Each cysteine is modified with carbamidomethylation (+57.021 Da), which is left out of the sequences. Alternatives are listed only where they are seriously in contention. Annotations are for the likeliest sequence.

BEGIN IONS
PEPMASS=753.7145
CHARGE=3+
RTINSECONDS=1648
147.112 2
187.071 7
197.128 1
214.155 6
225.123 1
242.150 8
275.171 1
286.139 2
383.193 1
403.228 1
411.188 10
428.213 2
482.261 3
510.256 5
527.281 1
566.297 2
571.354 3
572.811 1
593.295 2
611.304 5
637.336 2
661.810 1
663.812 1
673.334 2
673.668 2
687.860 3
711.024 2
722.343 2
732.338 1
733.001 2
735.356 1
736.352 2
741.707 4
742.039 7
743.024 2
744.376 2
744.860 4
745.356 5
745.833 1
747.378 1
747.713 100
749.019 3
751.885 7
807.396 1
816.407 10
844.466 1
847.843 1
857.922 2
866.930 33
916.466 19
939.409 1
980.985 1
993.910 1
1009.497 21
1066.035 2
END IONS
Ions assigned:
ion	m/z
y1 +K	147.112
y5	571.354
y7 +CI	844.466
y11²⁺	572.811
y12²⁺ +E	637.336
y13²⁺ +T	687.860
y14²⁺ +Q	751.885
y15²⁺ +E	816.407
y16²⁺ +T	866.930
y17²⁺ +V	916.466
y18²⁺ +E	980.985
y19²⁺ +G	1009.497
y19³⁺	673.334
y20²⁺ +L	1066.035
y20³⁺	711.024
b2 +QL	242.150
b4 +GE	428.213
b5 +V	527.281
y15-H2O²⁺	807.396
y16-H2O²⁺	857.922
b2-NH3	225.123
b4-NH3	411.188
b5-NH3	510.256
b6-NH3	611.304
a2	214.155
prec-H2O³⁺	747.713
GE internal	187.071
GEV internal	286.139
y19³⁺ isotope	673.668
Interpretation: QLGEVTEQTEGTAACIPQKAK [0.99]
Modifications: only the fixed ones
Monoisotopic mass: 2258.1213 Da
Error: +0.2 ppm
Bonds covered: 13 of 20

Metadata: The sample: run type: standard. The technique used to fragment the peptides was HCD. The sample consists of synthetic peptides.